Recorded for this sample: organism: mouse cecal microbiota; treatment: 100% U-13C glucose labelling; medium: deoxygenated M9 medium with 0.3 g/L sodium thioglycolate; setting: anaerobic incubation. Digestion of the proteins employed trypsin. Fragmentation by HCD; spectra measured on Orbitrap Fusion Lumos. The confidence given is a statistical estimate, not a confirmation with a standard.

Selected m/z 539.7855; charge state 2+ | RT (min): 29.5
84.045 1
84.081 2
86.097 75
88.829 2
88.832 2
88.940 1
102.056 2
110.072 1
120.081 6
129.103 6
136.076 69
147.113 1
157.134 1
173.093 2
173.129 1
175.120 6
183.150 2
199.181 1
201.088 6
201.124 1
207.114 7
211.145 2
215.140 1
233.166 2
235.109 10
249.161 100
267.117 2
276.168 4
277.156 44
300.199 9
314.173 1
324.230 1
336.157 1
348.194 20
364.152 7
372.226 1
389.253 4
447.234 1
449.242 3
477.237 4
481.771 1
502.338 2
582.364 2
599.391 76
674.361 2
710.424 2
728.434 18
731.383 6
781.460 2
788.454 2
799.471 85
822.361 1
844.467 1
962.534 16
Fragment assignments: 175.120 -> y1 +R, 447.234 -> y4 +GQS, 674.361 -> y7 +GGI, 731.383 -> y8 +G, 844.467 -> y9 +I, 235.109 -> b2 +FS, 348.194 -> b3 +I, 207.114 -> a2, 84.045 -> Q-NH3 immonium, 86.097 -> L/I immonium, 120.081 -> F immonium
Sequence: FSIGGGIGQSR
Chance of being right: 55%
Other candidates: none of these - 45%
Precursor neutral mass: 1077.556 Da